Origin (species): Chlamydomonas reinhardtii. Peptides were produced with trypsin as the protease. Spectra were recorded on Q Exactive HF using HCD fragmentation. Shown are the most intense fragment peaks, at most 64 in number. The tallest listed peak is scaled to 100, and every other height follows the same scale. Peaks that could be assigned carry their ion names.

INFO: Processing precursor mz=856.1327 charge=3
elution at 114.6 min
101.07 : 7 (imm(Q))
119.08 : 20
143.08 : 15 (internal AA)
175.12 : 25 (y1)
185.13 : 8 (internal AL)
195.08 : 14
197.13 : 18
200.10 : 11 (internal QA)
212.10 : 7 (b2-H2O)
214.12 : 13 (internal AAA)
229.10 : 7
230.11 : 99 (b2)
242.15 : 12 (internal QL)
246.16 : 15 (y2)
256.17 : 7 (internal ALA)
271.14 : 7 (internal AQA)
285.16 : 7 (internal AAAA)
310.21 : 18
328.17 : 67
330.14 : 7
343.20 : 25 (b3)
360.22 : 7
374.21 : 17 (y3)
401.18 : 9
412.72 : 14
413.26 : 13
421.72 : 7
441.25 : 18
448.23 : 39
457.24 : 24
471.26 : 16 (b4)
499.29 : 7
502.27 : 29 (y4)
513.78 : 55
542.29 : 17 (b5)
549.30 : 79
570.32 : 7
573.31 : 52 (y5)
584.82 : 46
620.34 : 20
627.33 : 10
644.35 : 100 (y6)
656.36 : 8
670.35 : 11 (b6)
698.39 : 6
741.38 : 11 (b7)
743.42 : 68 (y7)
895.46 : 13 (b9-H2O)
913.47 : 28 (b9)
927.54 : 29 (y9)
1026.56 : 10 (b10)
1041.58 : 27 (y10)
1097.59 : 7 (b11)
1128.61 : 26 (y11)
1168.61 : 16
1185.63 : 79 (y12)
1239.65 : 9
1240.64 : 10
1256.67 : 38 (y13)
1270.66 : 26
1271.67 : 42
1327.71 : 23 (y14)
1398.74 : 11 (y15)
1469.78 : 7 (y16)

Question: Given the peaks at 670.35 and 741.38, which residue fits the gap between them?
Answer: Measured gap 71.03 versus residue mass 71.04: a match to alanine (A).

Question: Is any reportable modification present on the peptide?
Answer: No, none to report.

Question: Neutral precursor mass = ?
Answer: Mass (neutral) 2565.376 Da, computed as (m/z − 1.00728) × 3.

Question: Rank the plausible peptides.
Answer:
* TQLQAQATALAAAAAGSNALVAAQQAR (high, 99%)

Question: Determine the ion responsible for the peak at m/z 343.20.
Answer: m/z 343.20 is assigned as b3, that is, the first 3 residues (TQL), charge 1+.

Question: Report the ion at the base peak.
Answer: m/z 644.35, ion y6, the last 6 residues (AAQQAR), charge 1+.